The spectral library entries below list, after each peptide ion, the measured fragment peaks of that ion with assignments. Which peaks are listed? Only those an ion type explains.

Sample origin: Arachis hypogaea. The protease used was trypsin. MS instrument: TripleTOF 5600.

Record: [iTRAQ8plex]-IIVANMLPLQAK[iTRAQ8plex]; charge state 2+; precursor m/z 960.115
390.302 13 a1
410.234 5 internal-PLQA
418.297 100 b1
451.314 35 y1
522.357 21 y2
630.437 42 b3
650.409 18 y3
701.472 28 b4
815.533 25 b5
860.551 41 y5
946.575 19 b6
951.590 11 precursor-NH3^2+
973.625 14 y6
1059.658 39 b7
1104.669 10 y7
1218.691 9 y8
1289.737 23 y9
1397.833 9 b10
Est. probability: 0.99